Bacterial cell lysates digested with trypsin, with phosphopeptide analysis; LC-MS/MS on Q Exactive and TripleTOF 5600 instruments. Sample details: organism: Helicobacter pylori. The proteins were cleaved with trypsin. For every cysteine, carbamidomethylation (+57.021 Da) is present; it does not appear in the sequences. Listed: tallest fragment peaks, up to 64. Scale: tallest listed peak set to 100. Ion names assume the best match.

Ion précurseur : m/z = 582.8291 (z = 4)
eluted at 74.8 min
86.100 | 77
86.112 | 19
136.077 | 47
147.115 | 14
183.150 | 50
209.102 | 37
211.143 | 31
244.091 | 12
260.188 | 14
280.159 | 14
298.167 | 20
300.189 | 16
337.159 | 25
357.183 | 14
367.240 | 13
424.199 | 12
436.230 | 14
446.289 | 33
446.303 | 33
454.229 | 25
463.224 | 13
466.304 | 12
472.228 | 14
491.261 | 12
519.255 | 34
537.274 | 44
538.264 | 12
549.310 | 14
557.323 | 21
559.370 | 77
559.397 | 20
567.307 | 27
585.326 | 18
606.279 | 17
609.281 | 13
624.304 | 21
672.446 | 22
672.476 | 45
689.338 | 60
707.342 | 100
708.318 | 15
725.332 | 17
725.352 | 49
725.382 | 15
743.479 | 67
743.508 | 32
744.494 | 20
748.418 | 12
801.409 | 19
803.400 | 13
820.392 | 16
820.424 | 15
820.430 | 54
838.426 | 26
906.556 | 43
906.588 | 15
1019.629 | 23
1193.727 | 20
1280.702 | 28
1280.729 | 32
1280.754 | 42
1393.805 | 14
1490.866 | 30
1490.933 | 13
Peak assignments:
y1 +K: 147.12
y4 +SVL: 446.30
y5 +I: 559.37
y6 +I: 672.48
y7 +A: 743.51
y8 +Y: 906.56
y9 +L: 1019.63
y11 +SS: 1193.73
y12 +S: 1280.75
y13 +L: 1393.81
y14 +P: 1490.87
b2 +AH: 209.10
b3 +Q: 337.16
b4 +S: 424.20
b5 +L: 537.27
b6 +S: 624.30
b7 +T: 725.35
b8 +I: 838.43
b5-H2O: 519.26
b7-H2O: 707.34
b7-NH3: 708.32
b8-H2O: 820.43
b16-NH3^2: 820.42
internal IP-CO: 183.15
internal IP: 211.14
internal ISV: 300.19
immonium Y: 136.08
Best candidate: AHQSLSTIPLSSSLYAIISVLK
Certainty: about even
Runners-up: AHQSLSTIPISSSLYAIISVLK (about even)
The sequence fits with Ile and with Leu.